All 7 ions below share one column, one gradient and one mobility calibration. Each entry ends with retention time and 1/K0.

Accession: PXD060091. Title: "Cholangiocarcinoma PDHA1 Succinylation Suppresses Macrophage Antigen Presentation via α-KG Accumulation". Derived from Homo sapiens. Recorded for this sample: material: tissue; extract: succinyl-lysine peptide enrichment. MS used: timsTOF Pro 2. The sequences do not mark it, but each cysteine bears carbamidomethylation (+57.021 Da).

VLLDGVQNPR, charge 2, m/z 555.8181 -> 1/K0 0.915, RT 21.7 min
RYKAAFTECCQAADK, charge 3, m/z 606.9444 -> 1/K0 0.838, RT 7.9 min
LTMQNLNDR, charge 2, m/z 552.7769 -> 1/K0 0.865, RT 16.7 min
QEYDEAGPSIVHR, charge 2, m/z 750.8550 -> 1/K0 0.983, RT 15.1 min
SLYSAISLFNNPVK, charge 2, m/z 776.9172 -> 1/K0 1.033, RT 50.8 min
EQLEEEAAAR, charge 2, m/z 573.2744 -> 1/K0 0.875, RT 9.6 min
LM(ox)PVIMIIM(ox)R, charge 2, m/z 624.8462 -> 1/K0 0.908, RT 44.7 min